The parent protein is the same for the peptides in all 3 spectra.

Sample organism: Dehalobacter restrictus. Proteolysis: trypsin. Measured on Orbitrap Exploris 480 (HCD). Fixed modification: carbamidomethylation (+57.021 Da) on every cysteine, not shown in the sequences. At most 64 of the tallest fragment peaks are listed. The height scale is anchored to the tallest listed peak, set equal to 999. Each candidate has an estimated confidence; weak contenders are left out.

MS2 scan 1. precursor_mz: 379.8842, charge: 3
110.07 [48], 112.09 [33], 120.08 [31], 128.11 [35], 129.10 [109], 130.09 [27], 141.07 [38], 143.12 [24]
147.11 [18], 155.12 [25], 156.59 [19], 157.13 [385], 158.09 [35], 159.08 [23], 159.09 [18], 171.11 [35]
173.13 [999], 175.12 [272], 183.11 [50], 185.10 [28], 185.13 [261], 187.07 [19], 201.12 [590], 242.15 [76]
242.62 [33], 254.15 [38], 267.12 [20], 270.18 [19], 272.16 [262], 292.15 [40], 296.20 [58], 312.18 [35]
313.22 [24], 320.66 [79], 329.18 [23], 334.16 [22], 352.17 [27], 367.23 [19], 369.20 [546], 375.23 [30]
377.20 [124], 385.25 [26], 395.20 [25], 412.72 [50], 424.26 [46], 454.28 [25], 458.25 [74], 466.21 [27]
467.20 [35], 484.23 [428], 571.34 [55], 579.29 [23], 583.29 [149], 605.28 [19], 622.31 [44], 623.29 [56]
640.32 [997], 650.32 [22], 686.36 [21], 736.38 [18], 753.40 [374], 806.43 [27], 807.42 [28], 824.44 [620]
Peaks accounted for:
- y1, 175.12
- y2, 312.18
- y2 2+, 156.59
- y3, 369.20
- y3 2+, 185.10
- y4, 484.23
- y4 2+, 242.62
- y5, 583.29
- y5 2+, 292.15
- y6, 640.32
- y6 2+, 320.66
- y7, 753.40
- y7 2+, 377.20
- y8, 824.44
- y8 2+, 412.72
- b2, 201.12
- b4, 385.25
- y1-NH3, 158.09
- y3-NH3, 352.17
- y4-H2O, 466.21
- y4-NH3, 467.20
- y6-H2O, 622.31
- y6-NH3, 623.29
- y7-NH3, 736.38
- y8-H2O, 806.43
- b2-H2O, 183.11
- b3-H2O, 296.20
- b4-H2O, 367.23
- a2, 173.13
- internal LG-CO, 143.12
- internal IA-CO, 157.13
- internal LG, 171.11
- internal IA, 185.13
- internal ALG, 242.15
- internal SIA-H2O, 254.15
- internal LGV, 270.18
- internal SIA, 272.16
- Imm-H, 110.07
- Imm-R-NH3, 112.09
- y8-H2O isotope, 807.42
Candidate: ISIALGVDGHR (almost certain)

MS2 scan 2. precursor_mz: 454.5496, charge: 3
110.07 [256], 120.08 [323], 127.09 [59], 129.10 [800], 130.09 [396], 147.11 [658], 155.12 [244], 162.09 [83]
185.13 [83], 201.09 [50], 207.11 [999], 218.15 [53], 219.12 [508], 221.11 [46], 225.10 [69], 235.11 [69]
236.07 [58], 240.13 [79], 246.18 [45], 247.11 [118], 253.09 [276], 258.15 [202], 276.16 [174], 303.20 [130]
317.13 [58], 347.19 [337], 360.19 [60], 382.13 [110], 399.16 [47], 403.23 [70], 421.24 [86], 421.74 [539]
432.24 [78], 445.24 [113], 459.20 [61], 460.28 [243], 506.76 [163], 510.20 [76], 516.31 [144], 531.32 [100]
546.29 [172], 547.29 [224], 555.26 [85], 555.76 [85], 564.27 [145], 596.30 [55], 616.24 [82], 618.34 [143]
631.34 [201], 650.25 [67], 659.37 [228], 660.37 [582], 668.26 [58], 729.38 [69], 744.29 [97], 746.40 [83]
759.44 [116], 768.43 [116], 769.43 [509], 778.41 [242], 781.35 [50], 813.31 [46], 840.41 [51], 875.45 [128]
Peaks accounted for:
- y1, 147.11
- y2, 276.16
- y3, 347.19
- y4, 460.28
- y5, 531.32
- y6, 618.34
- y7, 746.40
- y8, 875.45
- y9 2+, 506.76
- y10 2+, 564.27
- b2, 235.11
- b5, 616.24
- b6, 744.29
- y1-H2O, 129.10
- y1-NH3, 130.09
- y2-H2O, 258.15
- y7-NH3, 729.38
- y10-H2O 2+, 555.26
- y10-NH3 2+, 555.76
- b7-H2O, 813.31
- a2, 207.11
- internal AL, 185.13
- internal AE, 201.09
- internal DH-CO, 225.10
- internal DH, 253.09
- internal DHE, 382.13
- internal DHEQ, 510.20
- Imm-H, 110.07
- Imm-F, 120.08
Candidate: SFDHEQSALAEK (almost certain)

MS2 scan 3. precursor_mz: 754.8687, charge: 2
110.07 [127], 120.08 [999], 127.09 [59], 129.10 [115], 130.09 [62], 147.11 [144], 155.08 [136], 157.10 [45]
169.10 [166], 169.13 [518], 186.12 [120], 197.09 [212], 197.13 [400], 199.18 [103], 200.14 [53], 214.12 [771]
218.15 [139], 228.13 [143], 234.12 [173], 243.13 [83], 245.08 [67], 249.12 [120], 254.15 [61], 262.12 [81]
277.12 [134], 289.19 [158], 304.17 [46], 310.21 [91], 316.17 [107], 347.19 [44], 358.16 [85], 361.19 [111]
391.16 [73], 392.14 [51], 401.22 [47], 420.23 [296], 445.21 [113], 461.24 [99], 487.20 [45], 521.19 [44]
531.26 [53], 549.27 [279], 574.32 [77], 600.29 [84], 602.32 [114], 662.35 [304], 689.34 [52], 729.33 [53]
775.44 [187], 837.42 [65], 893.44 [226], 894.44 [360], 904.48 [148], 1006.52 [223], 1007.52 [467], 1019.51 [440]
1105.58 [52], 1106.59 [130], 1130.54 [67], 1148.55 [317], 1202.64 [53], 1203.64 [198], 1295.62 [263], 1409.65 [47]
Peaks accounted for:
- y1, 147.11
- y2, 218.15
- y3, 289.19
- y4, 420.23
- y5, 549.27
- y6, 662.35
- y7, 775.44
- y8, 904.48
- y9, 1019.51
- y10, 1148.55
- y11, 1295.62
- y12, 1409.65
- b2, 214.12
- b3, 361.19
- y1-H2O, 129.10
- y1-NH3, 130.09
- y2-H2O, 200.14
- y5-H2O, 531.26
- y10-H2O, 1130.54
- b2-NH3, 197.09
- a2, 186.12
- internal NF-CO, 234.12
- internal EL, 243.13
- internal ED, 245.08
- internal FE-CO, 249.12
- internal NF, 262.12
- internal FE, 277.12
- internal DEL, 358.16
- internal NFE, 391.16
- internal FED, 392.14
- internal LEMA, 445.21
- internal EDEL, 487.20
- internal FEDE, 521.19
- Imm-F, 120.08
Candidate: VNFEDELLEMAAK (almost certain)
Probably mixed in: VGFPVLGFDINAEK, 2+, precursor 753.40. Ions: b2 157.10, b3 304.17, y3 347.19, b4 401.22, y4 461.24, y5 574.32, y6 689.34, y8 893.44, y9 1006.52, y10 1105.58, y11 1202.64

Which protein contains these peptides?
Mg-protoporphyrin IX chelatase (GQ588_01765, A0A857DGW5).

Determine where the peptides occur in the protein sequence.
SFDHEQSALAEK (238-249), VNFEDELLEMAAK (260-272), ISIALGVDGHR (273-283).

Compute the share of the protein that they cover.
Of the 348 residues in the protein, the peptides cover 36, or 10%.